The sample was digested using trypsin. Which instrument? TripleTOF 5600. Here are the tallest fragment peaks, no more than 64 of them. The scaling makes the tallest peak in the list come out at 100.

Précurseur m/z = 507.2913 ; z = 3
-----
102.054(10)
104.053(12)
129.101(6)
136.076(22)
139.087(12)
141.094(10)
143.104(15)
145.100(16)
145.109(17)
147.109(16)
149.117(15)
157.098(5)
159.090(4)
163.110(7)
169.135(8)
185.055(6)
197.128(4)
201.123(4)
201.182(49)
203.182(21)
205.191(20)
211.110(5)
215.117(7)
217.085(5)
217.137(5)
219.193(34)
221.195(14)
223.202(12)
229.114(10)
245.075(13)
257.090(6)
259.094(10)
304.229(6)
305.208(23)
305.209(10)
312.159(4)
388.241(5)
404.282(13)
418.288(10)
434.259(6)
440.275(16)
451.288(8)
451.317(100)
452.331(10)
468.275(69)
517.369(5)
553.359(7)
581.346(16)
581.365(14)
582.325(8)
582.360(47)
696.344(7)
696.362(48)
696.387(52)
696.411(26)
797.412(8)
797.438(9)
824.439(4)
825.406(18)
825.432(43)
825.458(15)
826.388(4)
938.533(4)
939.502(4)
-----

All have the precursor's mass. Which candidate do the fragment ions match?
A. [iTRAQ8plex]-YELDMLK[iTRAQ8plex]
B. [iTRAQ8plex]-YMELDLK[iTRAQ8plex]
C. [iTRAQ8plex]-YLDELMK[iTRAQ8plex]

[iTRAQ8plex]-YLDELMK[iTRAQ8plex], listed as C. Matched b and y ion counts: 3 for A, 2 for B and 7 for C.

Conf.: very high, 99%
Peak labels: 451.317 = y(1) | 468.275 = b(1) | 696.387 = b(3) | 582.360 = y(2) | 825.432 = b(4) | 136.076 = Imm-Y | 440.275 = a(1) | 581.365 = b(2) | 104.053 = Imm-M | 102.054 = Imm-E | 797.438 = a(4) | 553.359 = a(2) | 939.502 = y(5)